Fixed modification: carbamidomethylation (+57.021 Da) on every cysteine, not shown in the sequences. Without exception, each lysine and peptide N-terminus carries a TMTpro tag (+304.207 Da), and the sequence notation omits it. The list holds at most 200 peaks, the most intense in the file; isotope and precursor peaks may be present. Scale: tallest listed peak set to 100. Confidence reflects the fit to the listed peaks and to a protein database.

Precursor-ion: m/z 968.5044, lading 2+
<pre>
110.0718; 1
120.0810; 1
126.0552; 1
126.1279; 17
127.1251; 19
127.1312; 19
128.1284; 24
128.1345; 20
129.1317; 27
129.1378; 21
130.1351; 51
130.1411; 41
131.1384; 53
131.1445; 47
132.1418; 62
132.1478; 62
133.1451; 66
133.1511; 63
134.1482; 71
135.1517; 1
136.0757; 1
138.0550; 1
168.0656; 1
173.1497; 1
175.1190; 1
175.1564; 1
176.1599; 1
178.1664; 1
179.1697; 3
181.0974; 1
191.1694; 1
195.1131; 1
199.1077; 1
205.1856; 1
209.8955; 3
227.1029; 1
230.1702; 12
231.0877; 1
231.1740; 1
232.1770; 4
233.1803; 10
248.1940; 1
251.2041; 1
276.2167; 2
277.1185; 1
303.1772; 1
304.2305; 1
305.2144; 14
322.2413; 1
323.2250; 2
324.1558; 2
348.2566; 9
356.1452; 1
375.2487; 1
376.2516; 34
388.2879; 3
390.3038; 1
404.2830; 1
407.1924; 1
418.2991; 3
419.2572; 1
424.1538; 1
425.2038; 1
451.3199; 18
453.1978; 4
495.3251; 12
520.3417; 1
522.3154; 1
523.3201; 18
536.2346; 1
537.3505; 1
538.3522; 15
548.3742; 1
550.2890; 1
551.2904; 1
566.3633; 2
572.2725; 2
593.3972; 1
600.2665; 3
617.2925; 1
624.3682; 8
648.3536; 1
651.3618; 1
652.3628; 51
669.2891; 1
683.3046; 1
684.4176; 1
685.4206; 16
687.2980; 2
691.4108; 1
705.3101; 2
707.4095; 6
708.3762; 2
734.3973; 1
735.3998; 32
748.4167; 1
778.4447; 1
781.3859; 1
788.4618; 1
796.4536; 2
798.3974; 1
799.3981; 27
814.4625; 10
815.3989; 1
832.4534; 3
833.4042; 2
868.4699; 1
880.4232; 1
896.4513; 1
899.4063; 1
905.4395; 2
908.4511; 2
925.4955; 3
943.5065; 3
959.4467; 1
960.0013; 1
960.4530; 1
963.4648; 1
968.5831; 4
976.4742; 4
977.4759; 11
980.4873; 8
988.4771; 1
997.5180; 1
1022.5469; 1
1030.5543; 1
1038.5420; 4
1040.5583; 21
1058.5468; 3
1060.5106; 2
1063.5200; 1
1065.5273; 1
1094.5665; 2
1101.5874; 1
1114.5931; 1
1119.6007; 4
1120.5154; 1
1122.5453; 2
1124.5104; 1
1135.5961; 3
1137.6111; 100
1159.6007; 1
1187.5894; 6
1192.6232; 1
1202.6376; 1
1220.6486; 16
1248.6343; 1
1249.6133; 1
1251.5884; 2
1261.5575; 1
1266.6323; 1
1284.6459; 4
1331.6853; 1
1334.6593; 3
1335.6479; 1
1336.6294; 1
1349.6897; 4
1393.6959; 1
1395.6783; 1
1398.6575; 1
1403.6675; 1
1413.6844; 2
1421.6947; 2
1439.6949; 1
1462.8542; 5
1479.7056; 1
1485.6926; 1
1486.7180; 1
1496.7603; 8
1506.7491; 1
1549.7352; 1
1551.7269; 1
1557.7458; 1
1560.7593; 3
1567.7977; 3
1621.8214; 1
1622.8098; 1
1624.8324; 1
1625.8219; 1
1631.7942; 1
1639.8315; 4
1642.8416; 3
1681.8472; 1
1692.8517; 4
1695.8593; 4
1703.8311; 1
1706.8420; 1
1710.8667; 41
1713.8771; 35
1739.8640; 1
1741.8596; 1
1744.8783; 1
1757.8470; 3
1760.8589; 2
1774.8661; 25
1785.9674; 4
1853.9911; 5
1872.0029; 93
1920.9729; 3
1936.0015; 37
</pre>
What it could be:
  AFEM[Oxidation]PPEEFSK (99%)
Mods: oxidation on M4
Mass error: -0.1 ppm
Cleavages seen: 10 of 10
From protein: Dematin (DMTN, A0A9F5N100)
Residues: 390-400
Organism: Python bivittatus
Observed mass: 1934.994 Da
Fragment matches: 120.0810 -> F immonium, 126.1279 -> tag reporter, 127.1251 -> tag reporter, 127.1312 -> tag reporter, 128.1284 -> tag reporter, 128.1345 -> tag reporter, 129.1317 -> tag reporter, 129.1378 -> tag reporter, 130.1351 -> tag reporter, 130.1411 -> tag reporter, 131.1384 -> tag reporter, 131.1445 -> tag reporter, 132.1418 -> tag reporter, 132.1478 -> tag reporter, 133.1451 -> tag reporter, 133.1511 -> tag reporter, 134.1482 -> tag reporter, 135.1517 -> tag reporter, 195.1131 -> int(PP), 199.1077 -> int(PE-CO), 227.1029 -> int(PE), 277.1185 -> int(FE), 305.2144 -> intact tag, 324.1558 -> int(PPE), 348.2566 -> a1, 356.1452 -> int(PEE), 376.2516 -> b1, 424.1538 -> int(FEM[Oxidation]), 451.3199 -> y1, 453.1978 -> int(PPEE), 495.3251 -> a2, 520.3417 -> y2-H2O, 523.3201 -> b2, 538.3522 -> y2, 600.2665 -> int(PPEEF), 624.3682 -> a3, 652.3628 -> b3, 685.4206 -> y3, 687.2980 -> int(PPEEFS), 735.3998 -> b4-CH4SO, 781.3859 -> b4-H2O, 796.4536 -> y4-H2O, 799.3981 -> b4, 814.4625 -> y4, 832.4534 -> b5-CH4SO, 896.4513 -> b5, 925.4955 -> y5-H2O, 943.5065 -> y5, 1022.5469 -> y6-H2O, 1040.5583 -> y6, 1058.5468 -> b7-CH4SO, 1119.6007 -> y7-H2O, 1122.5453 -> b7, 1137.6111 -> y7, 1187.5894 -> b8-CH4SO, 1220.6486 -> y8-CH4SO, 1251.5884 -> b8, 1266.6323 -> y8-H2O, 1284.6459 -> y8, 1334.6593 -> b9-CH4SO, 1349.6897 -> y9-CH4SO, 1395.6783 -> y9-H2O, 1398.6575 -> b9, 1413.6844 -> y9, 1421.6947 -> b10-CH4SO, 1485.6926 -> b10, 1496.7603 -> y10-CH4SO, 1560.7593 -> y10, 1936.0015 -> precursor

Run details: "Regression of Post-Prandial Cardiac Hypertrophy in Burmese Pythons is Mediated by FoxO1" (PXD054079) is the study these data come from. The sample was prepared from Python bivittatus. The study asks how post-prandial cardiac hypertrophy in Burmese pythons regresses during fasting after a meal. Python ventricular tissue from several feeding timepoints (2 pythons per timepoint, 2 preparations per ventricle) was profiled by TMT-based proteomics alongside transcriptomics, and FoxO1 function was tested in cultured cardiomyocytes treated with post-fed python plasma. Sample details: material: heart ventricle tissue; mixed: pooled feeding timepoints (TMT multiplex). The sample was digested using trypsin. The instrument in this experiment was Q Exactive HF-X. Fragment peaks have been charge-reduced to 1+ wherever their charge could be determined.